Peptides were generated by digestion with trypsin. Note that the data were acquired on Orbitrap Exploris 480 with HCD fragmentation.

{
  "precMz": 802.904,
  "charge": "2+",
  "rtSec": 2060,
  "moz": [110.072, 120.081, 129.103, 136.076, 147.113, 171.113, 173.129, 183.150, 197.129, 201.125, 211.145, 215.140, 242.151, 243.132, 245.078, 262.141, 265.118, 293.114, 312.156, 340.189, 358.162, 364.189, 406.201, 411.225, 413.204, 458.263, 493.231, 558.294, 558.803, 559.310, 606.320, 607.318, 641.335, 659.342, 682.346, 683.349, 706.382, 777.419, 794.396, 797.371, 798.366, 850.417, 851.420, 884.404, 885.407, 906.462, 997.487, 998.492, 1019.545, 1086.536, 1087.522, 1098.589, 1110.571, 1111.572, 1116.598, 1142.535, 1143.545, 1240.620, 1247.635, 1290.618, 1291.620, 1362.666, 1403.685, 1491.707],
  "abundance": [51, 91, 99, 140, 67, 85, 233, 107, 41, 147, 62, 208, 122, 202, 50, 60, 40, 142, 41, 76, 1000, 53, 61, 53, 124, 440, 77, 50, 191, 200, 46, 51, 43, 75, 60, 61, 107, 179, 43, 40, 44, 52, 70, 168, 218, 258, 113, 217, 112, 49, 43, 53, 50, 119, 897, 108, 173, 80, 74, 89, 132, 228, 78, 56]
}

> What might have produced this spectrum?
IEDMPIEAFTPVDK - very strong

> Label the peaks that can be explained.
[(120.081, "imm. F"), (129.103, "y1-H2O"), (147.113, "y1"), (183.150, "int PI-CO"), (197.129, "int PV"), (211.145, "int PI"), (215.140, "a2"), (243.132, "b2"), (245.078, "int ED"), (262.141, "y2"), (312.156, "int PVD"), (340.189, "int PIE"), (358.162, "b3"), (411.225, "int PIEA"), (413.204, "int TPVD"), (458.263, "y4"), (558.294, "int PIEAF"), (558.803, "y10(2+)"), (559.310, "y5"), (659.342, "int PIEAFT"), (706.382, "y6"), (777.419, "y7"), (906.462, "y8"), (1019.545, "y9"), (1098.589, "y10-H2O"), (1116.598, "y10"), (1247.635, "y11"), (1362.666, "y12"), (1491.707, "y13")]

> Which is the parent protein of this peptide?
Nitroreductase family protein (DVU_1220, Q72CR3, Nitratidesulfovibrio vulgaris), residues 62 to 75.

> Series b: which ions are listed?
b2 and b3.

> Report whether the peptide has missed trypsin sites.
No missed cleavages.

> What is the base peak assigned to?
mz=358.162; ion=b3; description=the first 3 residues (IED), charge 1+